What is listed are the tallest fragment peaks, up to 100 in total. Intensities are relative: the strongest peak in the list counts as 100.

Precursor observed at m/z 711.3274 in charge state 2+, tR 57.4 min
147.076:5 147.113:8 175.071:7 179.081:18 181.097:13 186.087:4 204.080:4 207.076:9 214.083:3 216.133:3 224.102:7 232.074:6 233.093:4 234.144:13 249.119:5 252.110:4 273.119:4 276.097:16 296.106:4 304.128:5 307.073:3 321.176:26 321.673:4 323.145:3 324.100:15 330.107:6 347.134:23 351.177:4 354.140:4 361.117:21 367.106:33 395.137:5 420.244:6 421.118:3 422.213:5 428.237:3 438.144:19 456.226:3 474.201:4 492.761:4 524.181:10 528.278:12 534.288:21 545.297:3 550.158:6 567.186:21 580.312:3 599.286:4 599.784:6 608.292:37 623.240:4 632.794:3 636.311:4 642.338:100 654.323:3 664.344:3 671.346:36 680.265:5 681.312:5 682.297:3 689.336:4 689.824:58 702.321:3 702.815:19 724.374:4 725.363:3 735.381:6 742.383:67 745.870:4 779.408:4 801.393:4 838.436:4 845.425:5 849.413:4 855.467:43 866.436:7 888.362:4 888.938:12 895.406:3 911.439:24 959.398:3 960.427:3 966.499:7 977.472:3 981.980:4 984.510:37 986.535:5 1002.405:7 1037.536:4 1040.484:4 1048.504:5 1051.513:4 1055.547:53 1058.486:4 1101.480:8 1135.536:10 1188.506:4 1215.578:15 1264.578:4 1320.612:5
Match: (+43.01)-YC(+57.02)AEIAHNVSSK
Posterior probability: 99%
Runners-up: nothing close
Chemical formula: C59H92N18O21S
Calculated mass: 1420.6405 Da
Error: -0.2 ppm
Bond coverage: 11 of 11
From protein: Large ribosomal subunit protein eL32 (RPL32, P62910)
Residues: 95-106
Species: Homo sapiens
Stretches of unproven order: none
Peak assignments: 147.113: y1; 234.144: y2; 321.176: y3; 420.244: y4; 534.288: y5; 671.346: y6; 742.383: y7; 855.467: y8; 428.237: y8^2; 984.510: y9; 492.761: y9^2; 1055.547: y10; 528.278: y10^2; 1215.578: y11; 608.292: y11^2; 207.076: b1; 367.106: b2; 438.144: b3; 567.186: b4; 680.265: b5; 888.362: b7; 1002.405: b8; 1101.480: b9; 1188.506: b10; 216.133: y2-H2O; 654.323: y6-NH3; 724.374: y7-H2O; 725.363: y7-NH3; 838.436: y8-NH3; 966.499: y9-H2O; 1037.536: y10-H2O; 599.286: y11-H2O^2; 599.784: y11-NH3^2; 179.081: a1; 702.321: p-H2O^2; 702.815: p-NH3^2; 147.076: int(SS-CO); 175.071: int(SS); 204.080: int(C(+57.02)A-CO); 232.074: int(C(+57.02)A); 252.110: int(HN); 323.145: int(AHN); 351.177: int(HNV); 361.117: int(C(+57.02)AE); 422.213: int(AHNV); 474.201: int(C(+57.02)AEI)

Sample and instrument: Derived from Homo sapiens. Recorded for this sample: strain: NB4; material: cells; medium: RPMI-1640; method: label-free nanoLC-MS/MS, Q Exactive, Top10 HCD. Fragmentation was done with HCD.